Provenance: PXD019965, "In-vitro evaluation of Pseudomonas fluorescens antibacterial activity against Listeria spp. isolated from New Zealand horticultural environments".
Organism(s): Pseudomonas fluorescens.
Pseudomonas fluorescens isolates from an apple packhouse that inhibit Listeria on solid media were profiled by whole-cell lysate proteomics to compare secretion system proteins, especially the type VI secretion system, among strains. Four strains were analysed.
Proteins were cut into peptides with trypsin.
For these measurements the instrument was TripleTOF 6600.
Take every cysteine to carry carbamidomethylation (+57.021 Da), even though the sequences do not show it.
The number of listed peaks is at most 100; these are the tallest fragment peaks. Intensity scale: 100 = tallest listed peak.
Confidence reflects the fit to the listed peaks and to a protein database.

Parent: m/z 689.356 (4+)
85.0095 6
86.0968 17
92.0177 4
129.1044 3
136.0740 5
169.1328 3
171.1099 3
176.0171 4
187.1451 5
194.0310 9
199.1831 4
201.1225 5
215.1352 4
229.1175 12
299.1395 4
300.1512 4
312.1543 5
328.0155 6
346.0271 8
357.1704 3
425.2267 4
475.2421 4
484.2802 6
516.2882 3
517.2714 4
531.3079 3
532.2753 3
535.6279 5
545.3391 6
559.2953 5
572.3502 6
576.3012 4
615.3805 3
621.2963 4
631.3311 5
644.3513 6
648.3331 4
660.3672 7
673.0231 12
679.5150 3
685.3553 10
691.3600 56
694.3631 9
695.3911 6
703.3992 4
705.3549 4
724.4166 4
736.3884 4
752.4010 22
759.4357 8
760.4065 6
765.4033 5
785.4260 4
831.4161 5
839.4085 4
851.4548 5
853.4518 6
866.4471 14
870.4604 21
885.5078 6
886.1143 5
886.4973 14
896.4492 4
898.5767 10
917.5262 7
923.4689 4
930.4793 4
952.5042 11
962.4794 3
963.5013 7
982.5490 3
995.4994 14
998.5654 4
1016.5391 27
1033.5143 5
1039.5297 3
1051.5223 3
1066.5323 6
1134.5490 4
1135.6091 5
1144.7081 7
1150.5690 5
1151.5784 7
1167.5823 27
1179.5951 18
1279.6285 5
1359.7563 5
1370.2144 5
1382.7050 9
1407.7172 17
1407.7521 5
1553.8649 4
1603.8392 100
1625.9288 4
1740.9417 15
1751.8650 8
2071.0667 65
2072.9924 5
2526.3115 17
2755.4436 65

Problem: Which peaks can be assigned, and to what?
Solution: 545.34 (y4+), 660.37 (y5+), 759.44 (y6+), 1016.54 (y8+), 1179.60 (y9+), 1407.72 (y11+), 1603.84 (y13+), 896.45 (y15++), 2526.31 (y22+), 229.12 (b2+), 484.28 (b4+), 695.39 (b6+), 752.40 (b7+), 425.23 (b8++), 963.50 (b9+), 1151.58 (b11+), 576.30 (b11++), 870.46 (y7-NH3+), 1033.51 (b10-NH3+), 1134.55 (b11-NH3+), 1039.53 (b19-NH3++), 201.12 (a2+), 312.15 (internal PVD), 86.10 (immonium L/I), 136.07 (immonium Y)

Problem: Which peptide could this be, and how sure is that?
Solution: VEVRPNGPNSTPVDLYEQVDELRK, 99%

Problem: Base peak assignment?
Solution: It is y13+ at m/z 1603.8392: the last 13 residues (PVDLYEQVDELRK), charge 1+.